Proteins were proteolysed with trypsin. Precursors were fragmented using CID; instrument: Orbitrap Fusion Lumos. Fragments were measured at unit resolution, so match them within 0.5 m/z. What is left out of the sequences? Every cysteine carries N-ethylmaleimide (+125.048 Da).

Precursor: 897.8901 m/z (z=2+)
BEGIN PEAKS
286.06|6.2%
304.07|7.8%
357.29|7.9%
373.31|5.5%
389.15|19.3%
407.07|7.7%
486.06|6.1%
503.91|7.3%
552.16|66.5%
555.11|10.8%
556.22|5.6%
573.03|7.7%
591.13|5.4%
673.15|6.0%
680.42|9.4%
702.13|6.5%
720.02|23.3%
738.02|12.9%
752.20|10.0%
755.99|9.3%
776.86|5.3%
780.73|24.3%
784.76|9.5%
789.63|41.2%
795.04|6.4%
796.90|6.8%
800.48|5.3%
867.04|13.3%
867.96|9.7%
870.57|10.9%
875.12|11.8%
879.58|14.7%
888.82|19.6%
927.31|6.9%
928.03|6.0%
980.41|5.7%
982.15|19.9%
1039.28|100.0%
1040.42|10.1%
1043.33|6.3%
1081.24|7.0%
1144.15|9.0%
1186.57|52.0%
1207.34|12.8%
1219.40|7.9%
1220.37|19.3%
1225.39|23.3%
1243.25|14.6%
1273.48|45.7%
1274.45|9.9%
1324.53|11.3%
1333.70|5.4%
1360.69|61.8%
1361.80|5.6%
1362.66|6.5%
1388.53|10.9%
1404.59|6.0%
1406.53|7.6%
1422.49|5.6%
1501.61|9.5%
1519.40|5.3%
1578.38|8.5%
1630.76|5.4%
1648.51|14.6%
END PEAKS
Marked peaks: y3+ +LEK (389.15); y4+ +Y (552.16); y6+ +TV (752.20); y7+ +D (867.04); y8+ +D (982.15); y9+ +G (1039.28); y10+ +F (1186.57); y11+ +S (1273.48); y12+ +S (1360.69); y14+ +SM (1578.38); y14++ (789.63); b3+ +SES (304.07); b7+ (755.99); b9+ +GD (928.03); b10+ +D (1043.33); b11+ +T (1144.15); b12+ +V (1243.25); b13+ +Y (1406.53); b14+ +L (1519.40); b15+ +E (1648.51); y14-H2O++ (780.73); b3-H2O+ (286.06); b5-H2O+ (503.91); b6-H2O+ (591.13); b7-H2O+ (738.02); b8-H2O+ (795.04); b12-H2O+ (1225.39); b13-H2O+ (1388.53); b14-H2O+ (1501.61); a4+ (407.07); precursor-H2O++ (888.82); y9+ isotope (1040.42); y11+ isotope (1274.45); y12+ isotope (1361.80)
Interpretation: SESMSSFGDDTVYLEK - very high
PTMs: none; Chemical formula: C76H115N17O31S; Monoisotopic mass: 1793.7666 Da; Mass error: -0.5 ppm; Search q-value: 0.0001; Order not fixed by the main ion series: S1-E2